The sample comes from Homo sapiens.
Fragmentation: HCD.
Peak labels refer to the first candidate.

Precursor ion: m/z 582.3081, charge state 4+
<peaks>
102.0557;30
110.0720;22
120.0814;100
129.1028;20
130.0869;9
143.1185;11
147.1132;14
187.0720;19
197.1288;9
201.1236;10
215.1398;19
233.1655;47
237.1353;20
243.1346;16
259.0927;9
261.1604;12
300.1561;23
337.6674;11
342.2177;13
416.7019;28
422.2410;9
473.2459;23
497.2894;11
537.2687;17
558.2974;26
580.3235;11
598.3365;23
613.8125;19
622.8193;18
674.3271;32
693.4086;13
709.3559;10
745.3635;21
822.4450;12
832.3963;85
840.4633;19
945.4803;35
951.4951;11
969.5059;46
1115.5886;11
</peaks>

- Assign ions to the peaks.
  y1 +K at 147.1132, y3 +QF at 422.2410, y4 +D at 537.2687, y5 +H at 674.3271, y5^2 at 337.6674, y6 +A at 745.3635, y7 +S at 832.3963, y7^2 at 416.7019, y8 +I at 945.4803, y8^2 at 473.2459, y10 +GL at 1115.5886, y10^2 at 558.2974, y11^2 +E at 622.8193, b2 +FI at 261.1604, b4 +VH at 497.2894, b5 +T at 598.3365, b7 +IE at 840.4633, b8 +E at 969.5059, y1-18 at 129.1028, y1-17 at 130.0869, y11-18^2 at 613.8125, b3-18 at 342.2177, b5-18 at 580.3235, b6-18 at 693.4086, b8-18 at 951.4951, a2 at 233.1655, int. EG at 187.0720, int. TI-18 at 197.1288, int. IS at 201.1236, int. TI at 215.1398, int. VH at 237.1353, int. IE at 243.1346, int. EE at 259.0927, int. IEG at 300.1561, Imm-E at 102.0557, Imm-H at 110.0720, Imm-F at 120.0814

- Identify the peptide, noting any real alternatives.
  FIVHTIEEIEGLISAHDQFK
Conf.: 99%
Other candidates: nothing close

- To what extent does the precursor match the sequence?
  We calculate m/z 582.3074, so the error is +1.2 ppm.